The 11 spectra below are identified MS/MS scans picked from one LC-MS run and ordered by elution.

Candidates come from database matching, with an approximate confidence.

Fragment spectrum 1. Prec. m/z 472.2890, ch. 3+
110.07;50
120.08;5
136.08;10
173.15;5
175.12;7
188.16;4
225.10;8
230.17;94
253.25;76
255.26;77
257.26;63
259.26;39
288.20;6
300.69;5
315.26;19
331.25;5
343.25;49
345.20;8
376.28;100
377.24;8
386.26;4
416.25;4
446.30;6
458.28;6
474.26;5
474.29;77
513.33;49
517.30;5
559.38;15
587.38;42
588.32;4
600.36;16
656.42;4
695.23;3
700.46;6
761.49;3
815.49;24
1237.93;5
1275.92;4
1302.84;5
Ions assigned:
- 376.28: y1 +K(tmt)
- 513.33: y2 +H
- 600.36: y3 +S
- 300.69: y3²⁺
- 343.25: b1 +(tmt)-I
- 474.29: b2 +M
- 587.38: b3 +L
- 700.46: b4 +L
- 815.49: b5 +D
- 315.26: a1
- 446.30: a2
- 559.38: a3
- 225.10: internal SH
- 110.07: Imm-H
- 230.17: cleaved tag
Peptide: (tmt)-IMLLDSHK(tmt)
Estimated probability: 99%
Also possible: n/a
Formula: C58[13C]8H113N13[15N]2O16S | Precursor error: +2.3 ppm | Protein: Proteasome subunit beta (KIW84_025552, A0A9D4YKS7)

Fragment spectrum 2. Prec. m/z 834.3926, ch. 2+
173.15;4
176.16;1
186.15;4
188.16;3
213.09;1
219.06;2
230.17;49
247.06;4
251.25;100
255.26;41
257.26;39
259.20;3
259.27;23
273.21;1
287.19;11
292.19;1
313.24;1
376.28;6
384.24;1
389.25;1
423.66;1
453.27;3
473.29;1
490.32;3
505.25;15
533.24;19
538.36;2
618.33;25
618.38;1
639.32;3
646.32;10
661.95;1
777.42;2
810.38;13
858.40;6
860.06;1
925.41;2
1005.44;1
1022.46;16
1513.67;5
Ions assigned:
- 376.28: y1 +K[+229.1629]
- 490.32: y2 +N
- 639.32: y3 +C[+45.9877]
- 810.38: y5 +GN
- 925.41: y6 +D
- 1022.46: y7 +P
- 287.19: b1 +[+229.1629]-G
- 384.24: b2 +P
- 533.24: b3 +C[+45.9877]
- 646.32: b4 +I
- 858.40: b6 +PD
- 473.29: y2-NH3
- 1005.44: y7-NH3
- 259.20: a1
- 505.25: a3
- 618.33: a4
- 230.17: cleaved tag
Peptide: [+229.1629]-GPC[+45.9877]IPDGNC[+45.9877]NK[+229.1629]
Estimated probability: 90%
Also possible: n/a
Protein: Defensin-2 (P81930)

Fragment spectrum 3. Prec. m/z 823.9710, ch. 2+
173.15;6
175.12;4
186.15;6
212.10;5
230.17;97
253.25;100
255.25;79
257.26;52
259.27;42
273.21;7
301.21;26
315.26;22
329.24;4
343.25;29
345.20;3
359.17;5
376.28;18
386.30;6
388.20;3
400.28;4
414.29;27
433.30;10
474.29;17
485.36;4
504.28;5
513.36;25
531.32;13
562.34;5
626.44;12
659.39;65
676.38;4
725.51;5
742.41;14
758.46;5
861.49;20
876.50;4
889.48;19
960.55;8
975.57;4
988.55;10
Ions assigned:
- 376.28: y1 +K(tmt)
- 562.34: y3 +GE
- 659.39: y4 +P
- 758.46: y5 +V
- 343.25: b1 +(tmt)-I
- 474.29: b2 +M
- 531.32: b3 +G
- 742.41: b5 +PN
- 889.48: b6 +F
- 988.55: b7 +V
- 315.26: a1
- 861.49: a6
- 960.55: a7
- 359.17: internal PNF
- 230.17: cleaved tag
Peptide: (tmt)-IMGPNFVPGEK(tmt)
Estimated probability: 99%
Also possible: n/a
Formula: C70[13C]8H125N15[15N]2O19S | Precursor error: +0.4 ppm

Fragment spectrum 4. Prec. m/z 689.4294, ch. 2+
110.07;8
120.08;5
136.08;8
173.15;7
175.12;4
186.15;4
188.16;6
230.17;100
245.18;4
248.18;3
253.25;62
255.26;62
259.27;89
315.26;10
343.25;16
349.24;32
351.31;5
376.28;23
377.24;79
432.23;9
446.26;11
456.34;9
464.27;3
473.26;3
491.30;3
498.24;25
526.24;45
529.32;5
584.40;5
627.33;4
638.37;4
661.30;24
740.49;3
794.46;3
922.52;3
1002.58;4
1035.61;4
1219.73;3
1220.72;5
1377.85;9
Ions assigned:
- 376.28: y1 +K(tmt)
- 491.30: y2 +D
- 638.37: y3 +F
- 794.46: y4 +R
- 1035.61: y6 +LQ
- 343.25: b1 +(tmt)-L
- 456.34: b2 +L
- 584.40: b3 +Q
- 1002.58: b6 +RFD
- 315.26: a1
- 120.08: Imm-F
- 230.17: cleaved tag
Peptide: (tmt)-LLQRFDK(tmt)
Estimated probability: 90%
Also possible: n/a
Formula: C58[13C]8H110N14[15N]2O15 | Precursor error: -7.5 ppm

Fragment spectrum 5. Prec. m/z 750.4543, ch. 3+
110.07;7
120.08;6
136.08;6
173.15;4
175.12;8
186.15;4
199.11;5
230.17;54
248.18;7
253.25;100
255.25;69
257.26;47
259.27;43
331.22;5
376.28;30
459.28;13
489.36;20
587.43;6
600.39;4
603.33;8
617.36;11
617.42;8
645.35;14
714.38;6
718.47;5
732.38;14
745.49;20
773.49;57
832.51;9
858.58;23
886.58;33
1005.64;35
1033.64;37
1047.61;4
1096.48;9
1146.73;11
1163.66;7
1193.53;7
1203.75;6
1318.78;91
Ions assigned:
- 376.28: y1 +K(tmt)
- 489.36: y2 +L
- 617.42: y3 +Q
- 718.47: y4 +T
- 832.51: y5 +N
- 587.43: b1 +(tmt)-K(tmt)
- 773.49: b3 +GE
- 886.58: b4 +L
- 1033.64: b5 +F
- 1146.73: b6 +L
- 1203.75: b7 +G
- 1318.78: b8 +D
- 600.39: y3-NH3
- 745.49: a3
- 858.58: a4
- 120.08: Imm-F
- 230.17: cleaved tag
Peptide: (tmt)-K(tmt)GELFLGDVNTQLK(tmt)
Estimated probability: 99%
Also possible: n/a
Formula: C94[13C]12H176N21[15N]3O28 | Precursor error: +0.5 ppm
Another precursor seems to contribute: (tmt)-TAGWSLNPPENYNQWSR (3+, m/z 750.37): y1 175.12, b3 459.28, b4 645.35, b5 732.38, y8 1096.48, y9 1193.53

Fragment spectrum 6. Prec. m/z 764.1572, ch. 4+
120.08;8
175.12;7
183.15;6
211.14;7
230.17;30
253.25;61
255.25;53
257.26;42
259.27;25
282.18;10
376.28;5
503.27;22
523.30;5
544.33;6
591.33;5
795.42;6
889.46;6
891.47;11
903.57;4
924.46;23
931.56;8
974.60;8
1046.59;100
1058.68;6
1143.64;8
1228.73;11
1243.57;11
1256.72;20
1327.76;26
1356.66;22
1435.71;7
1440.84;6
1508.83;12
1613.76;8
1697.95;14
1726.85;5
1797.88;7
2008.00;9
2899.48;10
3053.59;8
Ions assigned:
- 175.12: y1 +R
- 795.42: y4 +NC[+45.9877]K[+229.1629]
- 924.46: y5 +E
- 1243.57: y8 +GFD
- 1356.66: y9 +L
- 1613.76: y12 +AAD
- 1726.85: y13 +L
- 1797.88: y14 +A
- 2008.00: y16 +PL
- 889.46: y20³⁺
- 503.27: b3 +[+229.1629]-SAD
- 931.56: b5 +AK[+229.1629]
- 1046.59: b6 +D
- 1143.64: b7 +P
- 1256.72: b8 +L
- 1327.76: b9 +A
- 1440.84: b10 +L
- 1697.95: b13 +AAD
- 903.57: a5
- 1228.73: a8
- 3053.59: precursor
- 183.15: internal PL-CO
- 211.14: internal PL
- 282.18: internal PLA
- 544.33: internal DAK[+229.1629]
- 120.08: Imm-F
- 230.17: cleaved tag
Peptide: [+229.1629]-SADAK[+229.1629]DPLALAADLGFDENC[+45.9877]K[+229.1629]R
Estimated probability: 90%
Also possible: n/a
Protein: Glucose and ribitol dehydrogenase (KIW84_064039, A0A9D5A5M3)

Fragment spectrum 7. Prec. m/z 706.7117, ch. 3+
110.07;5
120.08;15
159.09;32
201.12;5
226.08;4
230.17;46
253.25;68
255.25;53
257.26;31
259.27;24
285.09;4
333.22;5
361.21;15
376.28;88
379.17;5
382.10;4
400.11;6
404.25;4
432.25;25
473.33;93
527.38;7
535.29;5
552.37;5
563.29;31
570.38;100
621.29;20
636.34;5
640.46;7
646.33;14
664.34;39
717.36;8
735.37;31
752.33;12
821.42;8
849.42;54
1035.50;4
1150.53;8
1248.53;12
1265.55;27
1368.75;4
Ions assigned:
- 376.28: y1 +K(tmt)
- 473.33: y2 +P
- 570.38: y3 +P
- 361.21: b1 +(tmt)-M
- 432.25: b2 +A
- 563.29: b3 +M
- 664.34: b4 +T
- 735.37: b5 +A
- 849.42: b6 +N
- 1035.50: b7 +W
- 1150.53: b8 +D
- 1265.55: b9 +D
- 552.37: y3-H2O
- 646.33: b4-H2O
- 717.36: b5-H2O
- 1248.53: b9-NH3
- 333.22: a1
- 404.25: a2
- 535.29: a3
- 636.34: a4
- 821.42: a6
- 159.09: Imm-W
- 230.17: cleaved tag
Peptide: (tmt)-MAMTANWDDIGIPPK(tmt)
Estimated probability: 99%
Also possible: n/a
Formula: C89[13C]8H154N20[15N]2O26S2 | Precursor error: +3.7 ppm

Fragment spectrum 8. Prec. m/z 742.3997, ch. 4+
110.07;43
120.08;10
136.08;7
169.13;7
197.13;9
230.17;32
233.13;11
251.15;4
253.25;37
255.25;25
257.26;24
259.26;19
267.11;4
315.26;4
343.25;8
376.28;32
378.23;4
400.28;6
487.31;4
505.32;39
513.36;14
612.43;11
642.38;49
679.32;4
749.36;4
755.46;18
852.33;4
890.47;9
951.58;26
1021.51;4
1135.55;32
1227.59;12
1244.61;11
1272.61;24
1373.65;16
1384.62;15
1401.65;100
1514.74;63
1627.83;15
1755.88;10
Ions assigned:
- 376.28: y1 +K[+229.1629]
- 505.32: y2 +E
- 642.38: y3 +H
- 755.46: y4 +L
- 378.23: y4²⁺
- 951.58: y6 +PV
- 343.25: b1 +[+229.1629]-L
- 400.28: b2 +G
- 513.36: b3 +L
- 612.43: b4 +V
- 890.47: b6 +EC[+45.9877]
- 1021.51: b7 +M
- 1135.55: b8 +N
- 1272.61: b9 +H
- 1401.65: b10 +E
- 1514.74: b11 +L
- 1627.83: b12 +L
- 1755.88: b13 +Q
- 487.31: y2-H2O
- 1384.62: b10-NH3
- 749.36: b11-NH3²⁺
- 315.26: a1
- 1244.61: a9
- 1373.65: a10
- 169.13: internal PV-CO
- 197.13: internal PV
- 251.15: internal LH
- 267.11: internal HE
- 110.07: Imm-H
- 136.08: Imm-Y
- 230.17: cleaved tag
Peptide: [+229.1629]-LGLVEC[+45.9877]MNHELLQPYPVLHEK[+229.1629]
Estimated probability: 90%
Also possible: n/a

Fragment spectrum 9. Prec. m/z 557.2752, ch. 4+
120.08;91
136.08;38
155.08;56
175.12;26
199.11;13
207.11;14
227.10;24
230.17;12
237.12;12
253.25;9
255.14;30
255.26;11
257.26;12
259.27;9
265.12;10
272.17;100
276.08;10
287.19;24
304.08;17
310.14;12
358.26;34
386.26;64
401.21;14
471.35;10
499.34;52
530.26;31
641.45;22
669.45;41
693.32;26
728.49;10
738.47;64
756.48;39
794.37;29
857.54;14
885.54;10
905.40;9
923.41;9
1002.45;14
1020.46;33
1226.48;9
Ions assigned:
- 175.12: y1 +R
- 272.17: y2 +P
- 401.21: y3 +E
- 530.26: y4 +E
- 693.32: y5 +Y
- 794.37: y6 +T
- 923.41: y7 +E
- 1020.46: y8 +P
- 1226.48: y10 +GC[+45.9877]
- 287.19: b1 +[+229.1629]-G
- 386.26: b2 +V
- 499.34: b3 +L
- 669.45: b5 +GL
- 756.48: b6 +S
- 255.14: y2-NH3
- 905.40: y7-H2O
- 1002.45: y8-H2O
- 738.47: b6-H2O
- 885.54: b7-H2O
- 358.26: a2
- 471.35: a3
- 641.45: a5
- 728.49: a6
- 155.08: internal PG
- 199.11: internal PE-CO
- 227.10: internal PE
- 237.12: internal TY-CO
- 265.12: internal TY
- 304.08: internal PGC[+45.9877]
- 120.08: Imm-F
- 136.08: Imm-Y
- 230.17: cleaved tag
Peptide: [+229.1629]-GVLGLSFPGC[+45.9877]PETYEEPR
Estimated probability: 90%
Also possible: n/a

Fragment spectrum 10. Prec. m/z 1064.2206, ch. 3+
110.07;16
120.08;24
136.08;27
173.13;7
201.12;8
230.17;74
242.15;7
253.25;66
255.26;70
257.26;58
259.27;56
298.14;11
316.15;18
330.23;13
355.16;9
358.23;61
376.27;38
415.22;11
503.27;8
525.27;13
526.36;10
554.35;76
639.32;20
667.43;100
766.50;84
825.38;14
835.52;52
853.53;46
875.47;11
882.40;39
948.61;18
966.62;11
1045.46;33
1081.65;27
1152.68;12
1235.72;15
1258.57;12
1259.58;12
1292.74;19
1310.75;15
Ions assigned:
- 376.27: y1 +K[+229.1629]
- 525.27: y2 +C[+45.9877]
- 639.32: y3 +N
- 825.38: y5 +GE
- 882.40: y6 +G
- 1045.46: y7 +Y
- 1258.57: y10 +GGV
- 358.23: b1 +[+229.1629]-Q
- 554.35: b3 +PV
- 667.43: b4 +I
- 766.50: b5 +V
- 853.53: b6 +S
- 966.62: b7 +L
- 1081.65: b8 +D
- 1152.68: b9 +A
- 1310.75: b11 +TG
- 835.52: b6-H2O
- 948.61: b7-H2O
- 1235.72: b10-H2O
- 1292.74: b11-H2O
- 330.23: a1
- 526.36: a3
- 173.13: internal SL-CO
- 201.12: internal SL
- 242.15: internal LQ
- 298.14: internal SLD-H2O
- 316.15: internal SLD
- 415.22: internal VSLD
- 120.08: Imm-F
- 136.08: Imm-Y
- 230.17: cleaved tag
- 1259.58: y10 M+1
Peptide: [+229.1629]-QPVIVSLDATGLQFYAGGVYGGENC[+45.9877]K[+229.1629]
Estimated probability: 90%
Also possible: n/a
Protein: Uncharacterized protein (KIW84_071809, A0A9D4VK09)

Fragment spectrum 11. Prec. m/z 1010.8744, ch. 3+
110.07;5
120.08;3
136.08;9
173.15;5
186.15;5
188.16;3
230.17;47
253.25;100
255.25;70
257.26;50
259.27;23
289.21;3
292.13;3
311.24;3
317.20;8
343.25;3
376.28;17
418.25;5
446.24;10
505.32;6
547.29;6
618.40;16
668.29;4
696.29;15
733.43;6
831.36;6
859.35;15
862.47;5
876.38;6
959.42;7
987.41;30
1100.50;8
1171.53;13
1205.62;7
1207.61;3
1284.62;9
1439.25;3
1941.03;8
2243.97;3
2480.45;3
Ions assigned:
- 376.28: y1 +K[+229.1629]
- 505.32: y2 +E
- 618.40: y3 +L
- 733.43: y4 +D
- 862.47: y5 +E
- 1205.62: y8 +DEV
- 317.20: b1 +[+229.1629]-S
- 446.24: b2 +E
- 547.29: b3 +T
- 696.29: b4 +C[+45.9877]
- 859.35: b5 +Y
- 987.41: b6 +Q
- 1100.50: b7 +I
- 1171.53: b8 +A
- 1284.62: b9 +L
- 1941.03: b13
- 289.21: a1
- 418.25: a2
- 668.29: a4
- 831.36: a5
- 959.42: a6
- 136.08: Imm-Y
- 230.17: cleaved tag
Peptide: [+229.1629]-SETC[+45.9877]YQIALAIK[+229.1629]DEVEDLEK[+229.1629]
Estimated probability: 90%
Also possible: n/a

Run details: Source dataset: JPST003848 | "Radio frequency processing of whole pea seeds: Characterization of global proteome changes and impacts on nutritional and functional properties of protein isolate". The sample analysed here came from Lathyrus oleraceus subsp. oleraceus. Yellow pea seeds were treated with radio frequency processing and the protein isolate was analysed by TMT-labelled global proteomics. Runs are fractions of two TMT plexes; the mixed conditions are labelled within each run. Sample details: material: seed protein isolate. Enzyme used for proteolysis: trypsin. Measurements were performed with Q Exactive as the instrument.